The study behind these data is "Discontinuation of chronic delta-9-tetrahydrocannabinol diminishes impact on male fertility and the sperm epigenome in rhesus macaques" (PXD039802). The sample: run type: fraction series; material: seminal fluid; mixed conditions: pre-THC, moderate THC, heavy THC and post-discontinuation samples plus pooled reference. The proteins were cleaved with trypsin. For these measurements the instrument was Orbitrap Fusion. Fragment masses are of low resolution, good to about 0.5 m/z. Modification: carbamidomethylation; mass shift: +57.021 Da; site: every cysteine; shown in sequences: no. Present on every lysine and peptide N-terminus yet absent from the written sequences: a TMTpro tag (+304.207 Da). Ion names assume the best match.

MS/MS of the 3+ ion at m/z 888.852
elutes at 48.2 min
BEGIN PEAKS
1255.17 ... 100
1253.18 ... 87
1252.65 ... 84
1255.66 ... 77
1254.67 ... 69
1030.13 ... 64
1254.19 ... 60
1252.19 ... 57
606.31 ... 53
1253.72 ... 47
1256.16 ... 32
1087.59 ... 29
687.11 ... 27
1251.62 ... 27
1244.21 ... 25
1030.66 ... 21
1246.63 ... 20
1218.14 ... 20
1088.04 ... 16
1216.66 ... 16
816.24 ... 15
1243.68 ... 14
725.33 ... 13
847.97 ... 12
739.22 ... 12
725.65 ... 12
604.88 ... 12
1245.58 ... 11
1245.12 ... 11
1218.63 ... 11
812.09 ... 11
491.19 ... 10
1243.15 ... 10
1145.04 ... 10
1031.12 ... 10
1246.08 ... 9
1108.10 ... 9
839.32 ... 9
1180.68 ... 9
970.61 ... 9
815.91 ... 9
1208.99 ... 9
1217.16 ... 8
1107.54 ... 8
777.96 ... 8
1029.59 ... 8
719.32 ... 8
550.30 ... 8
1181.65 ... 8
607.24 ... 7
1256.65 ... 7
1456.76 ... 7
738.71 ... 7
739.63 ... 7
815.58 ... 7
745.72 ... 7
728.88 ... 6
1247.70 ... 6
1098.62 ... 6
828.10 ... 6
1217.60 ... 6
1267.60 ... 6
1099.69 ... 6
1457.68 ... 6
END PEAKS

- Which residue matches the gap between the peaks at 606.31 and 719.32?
  Gap 113.01: leucine or isoleucine (L/I), residue mass 113.08.

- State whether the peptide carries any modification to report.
  No modification to report.

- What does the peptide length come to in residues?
  Residue count: 14.

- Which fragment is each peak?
  y(3) (970.61), y(4)^2+ (550.30), y(8) (1456.76), y(8)^2+ (728.88), y(11)^2+ (1030.13), y(12)^2+ (1087.59), y(12)^3+ (725.65), y(13)^2+ (1145.04), b(2) (491.19), b(3) (606.31), b(4) (719.32), b(6)^2+ (604.88), b(11)^2+ (847.97), b(13)^2+ (1108.10), b(13)-H2O^2+ (1098.62), a(6) (1180.68), b(3) M+1 (607.24), y(8) M+1 (1457.68)

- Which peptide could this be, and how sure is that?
  - ADDLGKGGNEESKK (very high, 99%)

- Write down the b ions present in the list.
  b2, b3, b4, b6, b11 and b13.

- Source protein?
  Superoxide dismutase [Cu-Zn] (SOD1, Q8HXQ0), residues 124 to 137 (not unique: other genes encoding it, 1).